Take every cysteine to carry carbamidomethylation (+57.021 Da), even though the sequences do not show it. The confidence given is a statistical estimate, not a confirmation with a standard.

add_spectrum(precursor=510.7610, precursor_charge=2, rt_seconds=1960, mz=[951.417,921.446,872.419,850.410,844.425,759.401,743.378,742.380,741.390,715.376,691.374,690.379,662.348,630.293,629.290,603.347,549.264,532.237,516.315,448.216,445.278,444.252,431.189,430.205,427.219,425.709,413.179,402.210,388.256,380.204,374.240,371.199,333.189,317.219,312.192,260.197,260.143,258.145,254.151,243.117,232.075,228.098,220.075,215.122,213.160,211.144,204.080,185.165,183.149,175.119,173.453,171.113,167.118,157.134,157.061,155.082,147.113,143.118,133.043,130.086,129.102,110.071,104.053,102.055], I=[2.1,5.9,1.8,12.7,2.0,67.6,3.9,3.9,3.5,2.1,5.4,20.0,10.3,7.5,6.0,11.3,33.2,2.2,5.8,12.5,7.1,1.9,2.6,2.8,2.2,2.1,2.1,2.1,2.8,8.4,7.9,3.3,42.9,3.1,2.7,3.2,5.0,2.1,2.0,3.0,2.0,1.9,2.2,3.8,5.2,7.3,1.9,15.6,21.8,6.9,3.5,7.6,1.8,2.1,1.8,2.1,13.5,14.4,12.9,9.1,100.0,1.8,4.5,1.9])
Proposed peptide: VACSSAAGGLK
Confidence: high, 99%
Formula: C41H73N13O15S
Theoretical neutral mass: 1019.5070 Da
Precursor error: +0.5 ppm
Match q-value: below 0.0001
Source protein: MutL protein (HMPREF0397_1008, D5RCS3)
Position in protein: 70-80
Labelled peaks:
| m/z | ion |
|---|---|
| 129.102 | y1-H2O |
| 130.086 | y1-NH3 |
| 133.043 | Imm-C(cam) |
| 143.118 | a2 |
| 147.113 | y1 |
| 171.113 | b2 |
| 260.197 | y2 |
| 317.219 | y3 |
| 374.240 | y4 |
| 425.709 | y9++ |
| 445.278 | y5 |
| 516.315 | y6 |
| 603.347 | y7 |
| 690.379 | y8 |
| 850.410 | y9 |
| 921.446 | y10 |

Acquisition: Species: Fusobacterium nucleatum subsp. nucleatum ATCC 23726. Experimental condition: strain: ATCC 23726; material: cells; genome: NZ_CP028109.1. Cleavage enzyme: trypsin. Setup: Orbitrap Fusion, HCD.